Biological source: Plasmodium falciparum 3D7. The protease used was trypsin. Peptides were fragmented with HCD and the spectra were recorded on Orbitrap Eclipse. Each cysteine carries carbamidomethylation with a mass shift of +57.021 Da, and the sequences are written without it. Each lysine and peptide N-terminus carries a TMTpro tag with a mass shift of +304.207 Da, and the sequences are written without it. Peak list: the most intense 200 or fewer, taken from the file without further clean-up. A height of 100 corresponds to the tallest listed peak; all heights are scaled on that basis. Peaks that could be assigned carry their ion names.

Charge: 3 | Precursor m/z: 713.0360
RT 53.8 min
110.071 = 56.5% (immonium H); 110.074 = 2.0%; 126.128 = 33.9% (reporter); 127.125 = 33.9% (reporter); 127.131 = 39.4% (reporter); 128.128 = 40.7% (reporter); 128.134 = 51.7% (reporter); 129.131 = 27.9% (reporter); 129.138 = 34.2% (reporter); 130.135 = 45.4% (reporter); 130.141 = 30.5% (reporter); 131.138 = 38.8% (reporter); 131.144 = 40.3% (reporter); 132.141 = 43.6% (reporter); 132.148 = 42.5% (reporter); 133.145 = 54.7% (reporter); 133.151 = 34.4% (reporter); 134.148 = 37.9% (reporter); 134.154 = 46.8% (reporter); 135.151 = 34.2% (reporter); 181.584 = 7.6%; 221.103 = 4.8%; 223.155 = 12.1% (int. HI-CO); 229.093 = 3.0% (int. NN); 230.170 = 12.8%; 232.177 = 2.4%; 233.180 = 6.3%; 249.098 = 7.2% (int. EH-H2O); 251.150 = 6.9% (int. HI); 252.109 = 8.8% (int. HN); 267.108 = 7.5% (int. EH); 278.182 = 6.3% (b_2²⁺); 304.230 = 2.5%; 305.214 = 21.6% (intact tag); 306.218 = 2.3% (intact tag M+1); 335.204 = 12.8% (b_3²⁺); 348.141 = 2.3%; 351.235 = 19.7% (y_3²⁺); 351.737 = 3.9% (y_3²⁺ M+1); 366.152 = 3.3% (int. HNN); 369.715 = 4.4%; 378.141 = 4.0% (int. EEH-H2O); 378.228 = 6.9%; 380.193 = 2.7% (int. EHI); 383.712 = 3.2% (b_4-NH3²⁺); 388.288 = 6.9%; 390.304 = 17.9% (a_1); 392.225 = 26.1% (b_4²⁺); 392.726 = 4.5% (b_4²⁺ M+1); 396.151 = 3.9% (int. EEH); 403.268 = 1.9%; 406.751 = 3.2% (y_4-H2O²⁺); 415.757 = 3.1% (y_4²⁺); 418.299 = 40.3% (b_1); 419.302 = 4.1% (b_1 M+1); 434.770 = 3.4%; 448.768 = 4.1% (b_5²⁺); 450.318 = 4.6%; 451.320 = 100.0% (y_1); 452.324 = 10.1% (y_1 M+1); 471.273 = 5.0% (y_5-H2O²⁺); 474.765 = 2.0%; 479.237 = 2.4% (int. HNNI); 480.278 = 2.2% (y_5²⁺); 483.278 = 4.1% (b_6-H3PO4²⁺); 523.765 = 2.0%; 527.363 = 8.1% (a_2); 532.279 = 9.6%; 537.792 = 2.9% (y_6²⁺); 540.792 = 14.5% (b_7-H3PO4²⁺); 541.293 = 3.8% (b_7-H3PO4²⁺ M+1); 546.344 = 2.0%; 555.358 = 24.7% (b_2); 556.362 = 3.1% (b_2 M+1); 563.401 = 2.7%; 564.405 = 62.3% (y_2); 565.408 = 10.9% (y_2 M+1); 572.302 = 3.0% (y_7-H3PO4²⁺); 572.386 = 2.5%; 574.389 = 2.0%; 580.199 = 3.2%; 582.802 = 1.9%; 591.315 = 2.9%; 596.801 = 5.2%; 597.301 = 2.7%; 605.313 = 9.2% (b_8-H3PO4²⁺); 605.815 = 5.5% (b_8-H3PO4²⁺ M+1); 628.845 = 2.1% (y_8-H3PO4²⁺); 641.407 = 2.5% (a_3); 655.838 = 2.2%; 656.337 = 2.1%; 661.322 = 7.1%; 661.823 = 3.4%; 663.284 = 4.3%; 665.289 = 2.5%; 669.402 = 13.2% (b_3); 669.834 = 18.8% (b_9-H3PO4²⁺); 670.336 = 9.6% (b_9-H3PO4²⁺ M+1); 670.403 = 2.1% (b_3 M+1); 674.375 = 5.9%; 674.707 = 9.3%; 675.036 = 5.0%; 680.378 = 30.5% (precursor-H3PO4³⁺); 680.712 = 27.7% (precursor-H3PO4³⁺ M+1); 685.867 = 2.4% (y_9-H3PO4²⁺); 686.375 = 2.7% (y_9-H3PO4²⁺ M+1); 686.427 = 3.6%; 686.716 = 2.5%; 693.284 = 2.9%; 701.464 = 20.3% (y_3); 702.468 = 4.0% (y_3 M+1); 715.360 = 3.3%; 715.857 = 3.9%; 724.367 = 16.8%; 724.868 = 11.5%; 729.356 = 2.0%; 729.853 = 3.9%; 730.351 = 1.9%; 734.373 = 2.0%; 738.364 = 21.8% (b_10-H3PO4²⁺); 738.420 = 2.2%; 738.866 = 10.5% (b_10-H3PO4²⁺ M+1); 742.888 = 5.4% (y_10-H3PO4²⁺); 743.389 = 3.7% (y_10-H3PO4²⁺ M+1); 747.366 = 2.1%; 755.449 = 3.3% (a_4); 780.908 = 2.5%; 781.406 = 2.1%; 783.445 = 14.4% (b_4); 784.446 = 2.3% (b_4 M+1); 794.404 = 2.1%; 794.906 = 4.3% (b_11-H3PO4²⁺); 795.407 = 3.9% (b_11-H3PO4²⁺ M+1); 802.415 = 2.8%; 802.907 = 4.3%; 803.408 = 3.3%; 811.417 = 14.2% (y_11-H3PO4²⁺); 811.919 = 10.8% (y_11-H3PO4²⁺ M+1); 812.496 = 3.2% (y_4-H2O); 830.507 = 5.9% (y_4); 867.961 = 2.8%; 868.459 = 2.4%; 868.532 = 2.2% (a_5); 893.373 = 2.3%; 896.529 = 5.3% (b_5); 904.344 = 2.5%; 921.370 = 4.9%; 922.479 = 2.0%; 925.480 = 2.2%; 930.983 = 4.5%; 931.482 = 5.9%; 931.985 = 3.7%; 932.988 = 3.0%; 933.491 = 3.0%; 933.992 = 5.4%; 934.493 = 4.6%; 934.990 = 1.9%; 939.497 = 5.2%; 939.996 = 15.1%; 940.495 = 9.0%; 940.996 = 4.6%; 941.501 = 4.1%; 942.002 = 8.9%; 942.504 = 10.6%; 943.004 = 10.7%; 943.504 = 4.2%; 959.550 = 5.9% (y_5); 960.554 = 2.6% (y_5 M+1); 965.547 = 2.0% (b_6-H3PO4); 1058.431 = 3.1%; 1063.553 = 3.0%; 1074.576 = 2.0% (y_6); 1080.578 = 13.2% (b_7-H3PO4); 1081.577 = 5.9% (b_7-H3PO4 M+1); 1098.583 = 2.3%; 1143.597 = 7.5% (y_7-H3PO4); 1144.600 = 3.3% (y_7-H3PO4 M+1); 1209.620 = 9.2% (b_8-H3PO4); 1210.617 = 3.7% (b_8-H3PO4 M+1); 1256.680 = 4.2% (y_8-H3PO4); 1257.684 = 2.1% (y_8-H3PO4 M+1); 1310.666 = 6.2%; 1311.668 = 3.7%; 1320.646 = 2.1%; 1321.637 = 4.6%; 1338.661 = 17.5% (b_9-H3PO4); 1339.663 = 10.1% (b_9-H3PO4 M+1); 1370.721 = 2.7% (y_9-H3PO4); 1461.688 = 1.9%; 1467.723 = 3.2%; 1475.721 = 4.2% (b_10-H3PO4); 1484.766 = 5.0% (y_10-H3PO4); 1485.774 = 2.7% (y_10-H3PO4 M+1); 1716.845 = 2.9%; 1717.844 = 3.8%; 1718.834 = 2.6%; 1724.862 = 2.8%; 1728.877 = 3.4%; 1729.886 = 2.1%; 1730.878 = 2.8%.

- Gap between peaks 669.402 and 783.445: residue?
  The gap is 114.043, which matches asparagine (N), residue mass 114.043.

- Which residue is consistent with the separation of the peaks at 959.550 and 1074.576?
  A difference of 115.026 is observed; it matches aspartate (D), residue mass 115.027.

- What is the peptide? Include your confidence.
  IHNNIS(+79.97)DEEHIK (confidence 99%)

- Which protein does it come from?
  Magnesium transporter (PF3D7_1427600, Q8ILI8), residues 81 to 92.

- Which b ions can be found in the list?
  b1, b2, b3, b4 and b5.

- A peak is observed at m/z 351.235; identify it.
  m/z 351.235 is y_3²⁺: the last 3 residues (HIK), charge 2+.

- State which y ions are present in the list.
  y1, y2, y3, y4, y5 and y6.